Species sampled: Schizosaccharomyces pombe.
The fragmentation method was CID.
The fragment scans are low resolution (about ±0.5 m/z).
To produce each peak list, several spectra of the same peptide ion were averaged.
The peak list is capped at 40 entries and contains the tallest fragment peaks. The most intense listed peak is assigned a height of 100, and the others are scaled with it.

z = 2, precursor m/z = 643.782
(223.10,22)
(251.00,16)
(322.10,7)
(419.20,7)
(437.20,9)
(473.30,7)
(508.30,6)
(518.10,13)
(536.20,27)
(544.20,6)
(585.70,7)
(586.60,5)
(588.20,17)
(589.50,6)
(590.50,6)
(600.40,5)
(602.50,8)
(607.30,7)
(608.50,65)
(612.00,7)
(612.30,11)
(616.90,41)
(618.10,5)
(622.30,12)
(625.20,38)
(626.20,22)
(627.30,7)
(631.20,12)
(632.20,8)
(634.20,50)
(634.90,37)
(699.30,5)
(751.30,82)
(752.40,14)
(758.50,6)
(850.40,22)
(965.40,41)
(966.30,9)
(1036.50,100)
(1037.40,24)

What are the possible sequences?
SYADVYDYYK, very high, 99%

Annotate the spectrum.
- a(2), 223.10
- b(2), 251.00
- b(3), 322.10
- b(4)-H2O, 419.20
- b(4), 437.20
- y(3), 473.30
- a(5), 508.30
- b(5), 536.20
- y(4), 588.20
- y(9) 2+, 600.40
- parent-H2O 2+, 634.90
- b(6), 699.30
- y(5), 751.30
- y(5) iso1, 752.40
- y(6), 850.40
- y(7), 965.40
- y(7) iso1, 966.30
- y(8), 1036.50
- y(8) iso1, 1037.40

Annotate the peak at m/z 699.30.
m/z 699.30 represents b(6), namely the first 6 residues (SYADVY), charge 1+.

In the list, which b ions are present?
b2, b3, b4, b5 and b6.